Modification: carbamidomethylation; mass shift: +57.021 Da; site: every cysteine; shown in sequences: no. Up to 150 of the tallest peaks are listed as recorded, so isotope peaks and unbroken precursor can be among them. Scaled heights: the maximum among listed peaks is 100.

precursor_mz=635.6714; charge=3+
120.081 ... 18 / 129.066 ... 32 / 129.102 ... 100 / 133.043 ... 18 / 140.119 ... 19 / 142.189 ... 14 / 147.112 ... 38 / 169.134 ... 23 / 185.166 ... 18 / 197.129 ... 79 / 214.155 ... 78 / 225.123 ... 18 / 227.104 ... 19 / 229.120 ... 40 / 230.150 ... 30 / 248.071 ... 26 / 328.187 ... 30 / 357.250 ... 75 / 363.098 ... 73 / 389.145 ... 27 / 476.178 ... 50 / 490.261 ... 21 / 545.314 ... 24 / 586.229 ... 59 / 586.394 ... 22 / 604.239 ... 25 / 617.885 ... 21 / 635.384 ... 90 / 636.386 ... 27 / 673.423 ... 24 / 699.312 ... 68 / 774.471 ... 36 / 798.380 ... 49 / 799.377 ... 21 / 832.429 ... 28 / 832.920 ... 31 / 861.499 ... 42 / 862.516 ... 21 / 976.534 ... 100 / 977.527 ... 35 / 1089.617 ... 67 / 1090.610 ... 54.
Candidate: QISCDLVIDSTSTKPIK
Posterior probability: 0.99
Elemental formula: C81H141N21O29S
Precursor error: -0.1 ppm
Intensity explained: 67%
Backbone bonds with an ion: 10 of 16
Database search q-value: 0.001
Order taken from the database: Q1-I2, S3-D5, L6-V7, T13-K14, P15-I16
Explained peaks:
ion	m/z
y1 +K	147.112
y3 +PI	357.250
y5 +TK	586.394
y6 +S	673.423
y7 +T	774.471
y8 +S	861.499
y9 +D	976.534
y10 +I	1089.617
y10^2	545.314
y15^2	832.429
b5	604.239
y1-H2O	129.102
b2-NH3	225.123
b5-H2O	586.229
b6-H2O	699.312
b7-H2O	798.380
a2	214.155
int. DL	229.120
int. TK	230.150
int. SC	248.071
int. DLV	328.187
int. SCD	363.098
int. ISCD	476.178
imm. C(cam)	133.043
b7-H2O+i	799.377

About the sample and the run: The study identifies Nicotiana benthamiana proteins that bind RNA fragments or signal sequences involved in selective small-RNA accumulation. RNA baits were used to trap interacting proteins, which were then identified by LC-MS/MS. The sample: organism: Nicotiana benthamiana. The protein sample was treated with trypsin for digestion. Spectra were acquired by HCD fragmentation; the instrument was Orbitrap Exploris 480.